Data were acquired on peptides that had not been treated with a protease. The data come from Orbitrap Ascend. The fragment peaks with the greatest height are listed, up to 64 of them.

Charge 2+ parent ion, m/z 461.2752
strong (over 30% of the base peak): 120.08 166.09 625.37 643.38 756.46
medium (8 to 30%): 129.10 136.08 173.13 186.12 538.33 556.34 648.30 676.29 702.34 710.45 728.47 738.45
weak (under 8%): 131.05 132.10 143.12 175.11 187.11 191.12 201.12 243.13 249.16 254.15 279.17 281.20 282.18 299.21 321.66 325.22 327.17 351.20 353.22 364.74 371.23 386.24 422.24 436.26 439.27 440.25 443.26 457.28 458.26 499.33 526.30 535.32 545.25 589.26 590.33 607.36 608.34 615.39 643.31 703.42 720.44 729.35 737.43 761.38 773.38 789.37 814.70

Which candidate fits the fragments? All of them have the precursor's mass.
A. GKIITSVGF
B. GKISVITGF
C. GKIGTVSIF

The answer is C.

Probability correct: 0.99
Marked peaks: y1 at 166.09, y2 at 279.17, b2 at 186.12, b3 at 299.21, b5 at 457.28, b6 at 556.34, b7 at 643.38, b8 at 756.46, b3-H2O at 281.20, b3-NH3 at 282.18, b5-H2O at 439.27, b5-NH3 at 440.25, b6-H2O at 538.33, b7-H2O at 625.37, b8-H2O at 738.45, a7 at 615.39, a8 at 728.47, int. TV-CO at 173.13, int. VS at 187.11, int. TV at 201.12, int. IGTV at 371.23, immonium F at 120.08